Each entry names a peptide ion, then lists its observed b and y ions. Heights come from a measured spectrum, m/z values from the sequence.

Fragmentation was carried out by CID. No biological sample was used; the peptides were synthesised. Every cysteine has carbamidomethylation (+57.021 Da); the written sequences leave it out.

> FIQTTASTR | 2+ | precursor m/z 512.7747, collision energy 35
175.119 : 1 "y1"
261.160 : 29 "b2"
268.145 : 1 "y5++"
276.167 : 5 "y2"
363.199 : 20 "y3"
382.698 : 42 "y7++"
389.218 : 27 "b3"
434.236 : 35 "y4"
439.241 : 6 "y8++"
490.266 : 13 "b4"
535.283 : 20 "y5"
591.314 : 10 "b5"
636.331 : 62 "y6"
662.351 : 8 "b6"
749.383 : 3 "b7"
764.390 : 100 "y7"
877.474 : 3 "y8"

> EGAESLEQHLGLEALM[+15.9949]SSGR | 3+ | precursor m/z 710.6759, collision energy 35
232.140 : 7 "y2"
258.108 : 2 "b3"
277.124 : 1 "y5++"
319.172 : 9 "y3"
333.666 : 7 "y6++"
369.184 : 15 "y7++"
387.151 : 3 "b4"
406.204 : 37 "y4"
433.705 : 5 "y8++"
474.183 : 2 "b5"
490.247 : 7 "y9++"
491.217 : 3 "b9++"
518.758 : 3 "y10++"
547.759 : 3 "b10++"
553.240 : 67 "y5"
575.300 : 7 "y11++"
576.270 : 6 "b11++"
587.267 : 4 "b6"
632.812 : 15 "b12++"
643.830 : 15 "y12++"
666.324 : 53 "y6"
697.333 : 20 "b13++"
716.310 : 2 "b7"
732.852 : 21 "b14++"
737.361 : 43 "y7"
772.380 : 100 "y14++"
789.394 : 24 "b15++"
828.922 : 38 "y15++"
844.368 : 4 "b8"
862.912 : 30 "b16++"
866.404 : 34 "y8"
872.438 : 72 "y16++"
906.428 : 11 "b17++"
936.960 : 25 "y17++"
949.944 : 22 "b18++"
972.478 : 7 "y18++"
978.454 : 4 "b19++"
979.488 : 9 "y9"
981.427 : 3 "b9"
1000.989 : 3 "y19++"
1036.509 : 9 "y10"
1094.511 : 2 "b10"
1149.593 : 2 "y11"
1151.533 : 3 "b11"
1264.617 : 2 "b12"

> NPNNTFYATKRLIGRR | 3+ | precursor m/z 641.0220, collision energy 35
194.624 : 2 "y3++"
212.103 : 4 "b2"
307.708 : 6 "y5++"
326.146 : 2 "b3"
385.759 : 2 "y6++"
388.242 : 4 "y3"
440.189 : 4 "b4"
500.330 : 4 "y8++"
501.326 : 2 "y4"
535.849 : 4 "y9++"
541.237 : 4 "b5"
614.410 : 9 "y5"
617.381 : 22 "y10++"
690.915 : 13 "y11++"
741.439 : 33 "y12++"
767.412 : 2 "b13++"
798.460 : 100 "y13++"
851.368 : 2 "b7"
855.482 : 43 "y14++"
873.974 : 35 "b15++"
904.008 : 4 "y15++"

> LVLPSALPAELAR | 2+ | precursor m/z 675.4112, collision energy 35
213.160 : 13 "b2"
246.156 : 4 "y2"
326.244 : 14 "b3"
328.690 : 2 "y6++"
359.240 : 3 "y3"
385.232 : 1 "y7++"
423.297 : 2 "b4"
464.267 : 4 "y9++"
488.283 : 4 "y4"
510.329 : 10 "b5"
512.793 : 100 "y10++"
559.320 : 6 "y5"
569.335 : 72 "y11++"
581.366 : 17 "b6"
618.869 : 3 "y12++"
656.373 : 93 "y6"
694.450 : 55 "b7"
769.457 : 21 "y7"
791.503 : 2 "b8"
840.494 : 8 "y8"
862.540 : 23 "b9"
927.526 : 8 "y9"
991.582 : 9 "b10"
1024.579 : 85 "y10"
1104.666 : 8 "b11"
1137.663 : 6 "y11"
1175.703 : 8 "b12"